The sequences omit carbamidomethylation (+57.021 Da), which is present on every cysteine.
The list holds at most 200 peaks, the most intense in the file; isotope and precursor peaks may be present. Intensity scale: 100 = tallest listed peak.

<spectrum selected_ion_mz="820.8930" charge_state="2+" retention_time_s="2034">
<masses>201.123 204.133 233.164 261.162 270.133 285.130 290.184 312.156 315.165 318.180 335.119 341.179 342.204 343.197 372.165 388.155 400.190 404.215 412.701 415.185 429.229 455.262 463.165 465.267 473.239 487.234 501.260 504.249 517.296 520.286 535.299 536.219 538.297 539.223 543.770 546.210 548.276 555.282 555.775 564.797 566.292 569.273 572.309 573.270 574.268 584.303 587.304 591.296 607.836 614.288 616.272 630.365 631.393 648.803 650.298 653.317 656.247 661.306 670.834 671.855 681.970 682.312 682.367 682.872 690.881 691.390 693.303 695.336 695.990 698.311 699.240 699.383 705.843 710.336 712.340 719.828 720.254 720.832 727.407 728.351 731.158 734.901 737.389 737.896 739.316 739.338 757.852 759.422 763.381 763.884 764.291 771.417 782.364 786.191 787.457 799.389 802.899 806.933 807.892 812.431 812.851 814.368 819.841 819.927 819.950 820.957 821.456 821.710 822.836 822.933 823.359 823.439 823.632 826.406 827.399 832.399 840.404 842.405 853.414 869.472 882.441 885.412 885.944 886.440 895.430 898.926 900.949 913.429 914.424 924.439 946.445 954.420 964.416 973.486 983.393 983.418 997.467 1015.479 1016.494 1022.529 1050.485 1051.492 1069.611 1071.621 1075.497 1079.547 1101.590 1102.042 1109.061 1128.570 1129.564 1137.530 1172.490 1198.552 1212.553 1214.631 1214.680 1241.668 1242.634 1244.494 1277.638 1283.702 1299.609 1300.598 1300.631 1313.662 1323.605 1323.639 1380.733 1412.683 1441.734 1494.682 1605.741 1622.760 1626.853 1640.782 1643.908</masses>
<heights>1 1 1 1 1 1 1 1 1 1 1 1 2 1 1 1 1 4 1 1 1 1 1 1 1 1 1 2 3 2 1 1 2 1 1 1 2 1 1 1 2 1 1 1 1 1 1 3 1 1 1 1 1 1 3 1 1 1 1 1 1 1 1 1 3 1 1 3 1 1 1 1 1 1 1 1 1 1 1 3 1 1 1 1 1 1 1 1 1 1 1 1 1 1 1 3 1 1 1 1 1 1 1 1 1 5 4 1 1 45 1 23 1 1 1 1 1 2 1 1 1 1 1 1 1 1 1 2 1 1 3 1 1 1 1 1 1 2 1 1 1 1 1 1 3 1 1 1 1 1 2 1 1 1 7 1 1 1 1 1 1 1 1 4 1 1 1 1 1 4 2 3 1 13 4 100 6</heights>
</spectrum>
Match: DLLSHEFAHSWNGK (almost certain)
PTMs: none
Monoisotopic mass: 1639.7743 Da
Precursor error: -1.7 ppm
Share of listed intensity explained: 46%
Bond coverage: 13 of 13
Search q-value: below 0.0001
Source protein: M61 glycyl aminopeptidase (CCNA_03146, A0A0H3CCH2)
Residues: 328-341
Taxon: Caulobacter vibrioides
Observed mass: 1639.771 Da
Annotated peaks: a2 at 201.123, y2 at 204.133, y3 at 318.180, b3 at 342.204, y7^2 at 400.190, b7-18^2 at 412.701, b4 at 429.229, y4-17 at 487.234, y4 at 504.249, a5 at 538.297, b5-18 at 548.276, b5 at 566.292, b10^2 at 569.273, y5-18 at 573.270, y5-17 at 574.268, y5 at 591.296, y11^2 at 650.298, b11-18^2 at 653.317, b6 at 695.336, y6-18 at 710.336, y6 at 728.351, b13-17^2 at 739.338, y13^2 at 763.381, y13^2 13C at 763.884, y7-17 at 782.364, y7 at 799.389, b7 at 842.405, b8-18 at 895.430, b8 at 913.429, b8 13C at 914.424, y8 at 946.445, b9 at 1050.485, b9 13C at 1051.492, y9 at 1075.497, b10 at 1137.530, y10 at 1212.553, y11 at 1299.609, b11 at 1323.605, y12 at 1412.683, b13 at 1494.682, prec at 1640.782

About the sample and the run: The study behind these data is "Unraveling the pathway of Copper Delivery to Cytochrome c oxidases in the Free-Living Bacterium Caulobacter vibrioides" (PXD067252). The biological material was derived from Caulobacter vibrioides NA1000. Sample details: strain: NA1000; material: whole cells. The enzyme used for digestion was trypsin. Data acquired on timsTOF Pro.